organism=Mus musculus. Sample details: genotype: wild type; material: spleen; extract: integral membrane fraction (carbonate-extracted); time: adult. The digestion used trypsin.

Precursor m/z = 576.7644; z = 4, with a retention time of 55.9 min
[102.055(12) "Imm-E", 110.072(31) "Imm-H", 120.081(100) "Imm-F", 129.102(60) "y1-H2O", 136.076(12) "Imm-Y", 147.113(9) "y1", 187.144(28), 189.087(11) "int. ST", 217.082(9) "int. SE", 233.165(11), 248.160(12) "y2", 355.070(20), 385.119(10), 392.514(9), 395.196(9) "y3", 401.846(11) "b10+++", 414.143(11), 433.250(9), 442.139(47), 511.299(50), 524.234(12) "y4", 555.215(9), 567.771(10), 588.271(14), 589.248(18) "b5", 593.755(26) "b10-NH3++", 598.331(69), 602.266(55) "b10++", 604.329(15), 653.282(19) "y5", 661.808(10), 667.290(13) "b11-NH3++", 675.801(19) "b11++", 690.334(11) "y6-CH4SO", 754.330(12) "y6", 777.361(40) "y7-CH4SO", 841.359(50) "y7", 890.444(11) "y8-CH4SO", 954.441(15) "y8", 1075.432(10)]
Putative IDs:
* KSEEDGKEYHFISTEEM[+15.9949]TK, probability 99%
Mods: oxidation on M17
Calculated monoisotopic mass: 2303.0264 Da
Precursor mass error: +0.9 ppm
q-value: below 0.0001
Measured neutral mass: 2303.028 Da
Stretches of unproven order: K1-D5, G6-H10